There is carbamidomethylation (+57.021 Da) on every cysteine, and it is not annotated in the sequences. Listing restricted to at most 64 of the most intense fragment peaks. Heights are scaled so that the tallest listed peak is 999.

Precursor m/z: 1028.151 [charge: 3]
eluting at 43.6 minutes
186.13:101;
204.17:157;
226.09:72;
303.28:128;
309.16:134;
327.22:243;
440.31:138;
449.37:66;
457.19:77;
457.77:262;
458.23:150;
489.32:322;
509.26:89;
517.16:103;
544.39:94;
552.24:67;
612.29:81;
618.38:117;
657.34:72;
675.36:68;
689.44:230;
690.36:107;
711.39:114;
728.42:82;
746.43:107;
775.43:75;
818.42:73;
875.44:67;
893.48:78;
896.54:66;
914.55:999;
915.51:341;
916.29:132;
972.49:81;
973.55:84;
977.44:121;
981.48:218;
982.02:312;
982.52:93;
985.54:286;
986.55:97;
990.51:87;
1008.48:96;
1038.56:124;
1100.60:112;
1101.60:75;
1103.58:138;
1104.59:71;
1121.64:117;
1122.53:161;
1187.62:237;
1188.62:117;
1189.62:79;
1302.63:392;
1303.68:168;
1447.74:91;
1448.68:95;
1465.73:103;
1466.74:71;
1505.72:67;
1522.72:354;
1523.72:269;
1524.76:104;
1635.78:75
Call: GQTGLSMAFDLPTQIGYDSDAPQAEGEVGK (confidence 0.99)
Modified residues: none; Formula: C132H204N34O49S; Calculated mass: 3081.4237 Da; Share of listed intensity explained: 77%; Source protein: Methylmalonyl-CoA mutase, large subunit (Nmar_0954, A9A2D9); Position in protein: 83-112; Observed mass: 3081.431 Da; Order not shown by the fragments: G1-Q2, T3-L5, P12-Q14, P22-Q23, G26-E27, G29-K30
Peaks accounted for: 186.13 b2+, 204.17 y2+, 303.28 y3+, 327.22 b4-NH3+, 440.31 b5-NH3+, 457.19 b5+, 457.77 y9++, 489.32 y5+, 544.39 b6+, 618.38 y6+, 657.34 b7-H2O+, 675.36 b7+, 689.44 y7+, 690.36 y7+ isotope, 728.42 b8-H2O+, 746.43 b8+, 818.42 y16++, 875.44 b9-H2O+, 893.48 b9+, 896.54 y9-H2O+, 914.55 y9+, 915.51 y9+ isotope, 972.49 y19-H2O++, 981.48 y19++, 985.54 y10+, 986.55 y10+ isotope, 990.51 b10-H2O+, 1008.48 b10+, 1100.60 y11+, 1101.60 y11+ isotope, 1103.58 b11-H2O+, 1121.64 b11+, 1187.62 y12+, 1188.62 y12+ isotope, 1302.63 y13+, 1303.68 y13+ isotope, 1447.74 b14+, 1448.68 y14-NH3+, 1465.73 y14+, 1466.74 y14+ isotope, 1505.72 y15-NH3+, 1522.72 y15+, 1523.72 y15+ isotope, 1635.78 y16+

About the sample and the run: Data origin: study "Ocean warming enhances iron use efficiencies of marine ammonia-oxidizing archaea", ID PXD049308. Sample from Nitrosopumilus maritimus SCM1. The sample: strain: SCM1; material: whole cells; medium: trace metal clean medium with 1 mM ammonia. Protease used: trypsin. Source instrument: Orbitrap Fusion. The fragment scans are low resolution (about ±0.5 m/z).